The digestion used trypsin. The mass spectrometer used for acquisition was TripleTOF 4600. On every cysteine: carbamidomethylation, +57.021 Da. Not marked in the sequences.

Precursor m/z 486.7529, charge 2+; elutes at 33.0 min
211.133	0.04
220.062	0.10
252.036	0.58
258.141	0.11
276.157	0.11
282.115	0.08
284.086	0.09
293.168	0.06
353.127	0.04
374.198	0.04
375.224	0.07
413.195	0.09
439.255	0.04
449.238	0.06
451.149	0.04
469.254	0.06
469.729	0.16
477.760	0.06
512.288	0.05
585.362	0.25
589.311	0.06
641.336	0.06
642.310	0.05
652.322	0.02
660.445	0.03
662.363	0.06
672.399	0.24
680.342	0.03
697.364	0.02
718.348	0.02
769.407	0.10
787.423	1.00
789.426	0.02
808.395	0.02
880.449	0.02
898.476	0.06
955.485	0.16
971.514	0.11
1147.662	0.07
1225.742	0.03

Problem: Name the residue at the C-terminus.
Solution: K (lysine).

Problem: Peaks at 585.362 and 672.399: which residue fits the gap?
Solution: Delta = 87.037; match: serine (S) (residue mass 87.032).

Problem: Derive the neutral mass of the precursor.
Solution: Mass (neutral) 971.491 Da, computed as (m/z − 1.00728) × 2.

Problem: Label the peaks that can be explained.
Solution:
y2: 276.157
y3: 375.224
y5: 585.362
y6: 672.399
y7: 787.423
b7: 697.364
y2-H2O: 258.141
y7-H2O: 769.407
y8-H2O²⁺: 449.238
b3-NH3: 284.086
b7-NH3: 680.342
b8-H2O: 808.395
p-H2O²⁺: 477.760
int(PLVE): 439.255

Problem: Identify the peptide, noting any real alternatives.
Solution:
  GQDSPLVEK (confidence 99%)

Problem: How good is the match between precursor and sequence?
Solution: The deviation from the calculated m/z of 486.7535 is -1.2 ppm.

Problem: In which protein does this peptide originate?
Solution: Serine/threonine-protein kinase PLK1 (plk1, P70032), residues 337 to 345 (not unique: other genes encoding it, 2).

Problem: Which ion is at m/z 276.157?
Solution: The signal at m/z 276.157 corresponds to y2, namely the last 2 residues (EK), charge 1+.

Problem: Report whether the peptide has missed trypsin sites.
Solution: No, none.